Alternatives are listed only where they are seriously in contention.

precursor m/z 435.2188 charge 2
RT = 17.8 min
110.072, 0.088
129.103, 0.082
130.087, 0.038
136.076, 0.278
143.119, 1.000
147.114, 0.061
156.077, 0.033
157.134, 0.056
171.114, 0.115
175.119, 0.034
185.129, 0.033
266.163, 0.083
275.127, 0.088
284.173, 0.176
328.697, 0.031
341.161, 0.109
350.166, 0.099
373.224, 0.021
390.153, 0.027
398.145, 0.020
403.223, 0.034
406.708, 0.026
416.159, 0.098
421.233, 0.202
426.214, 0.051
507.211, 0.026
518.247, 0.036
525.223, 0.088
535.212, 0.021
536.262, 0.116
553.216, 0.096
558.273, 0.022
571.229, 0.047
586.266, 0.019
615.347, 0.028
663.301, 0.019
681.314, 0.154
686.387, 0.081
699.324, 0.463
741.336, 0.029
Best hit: GIYDHHK
Conf.: 99%
Modifications: none
Formula: C39H56N12O11
Monoisotopic mass: 868.4192 Da
Intensity explained: 86%
Observed mass: 868.423 Da
Peptide ends: one end was not made by the enzyme
Labelled peaks: y1+ at 147.114, y2+ at 284.173, y3+ at 421.233, y4+ at 536.262, y5+ at 699.324, y5++ at 350.166, y6++ at 406.708, b2+ at 171.114, b5+ at 586.266, y1-H2O+ at 129.103, y1-NH3+ at 130.087, y2-H2O+ at 266.163, y3-H2O+ at 403.223, y4-H2O+ at 518.247, y5-H2O+ at 681.314, y5-H2O++ at 341.161, a2+ at 143.119, a5+ at 558.273, parent-H2O++ at 426.214, int. HH at 275.127, int. DHH at 390.153, int. YDH at 416.159, int. YDHH at 553.216, immonium H at 110.072, immonium Y at 136.076

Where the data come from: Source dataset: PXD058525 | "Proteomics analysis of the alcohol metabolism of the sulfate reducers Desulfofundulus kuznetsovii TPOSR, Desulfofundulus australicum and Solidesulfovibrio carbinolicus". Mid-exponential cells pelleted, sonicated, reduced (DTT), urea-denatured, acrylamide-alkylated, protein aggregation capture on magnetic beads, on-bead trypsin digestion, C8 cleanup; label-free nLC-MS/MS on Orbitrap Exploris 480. The peptides result from digestion with trypsin. Tandem mass spectra were obtained on Orbitrap Exploris 480 by means of HCD fragmentation.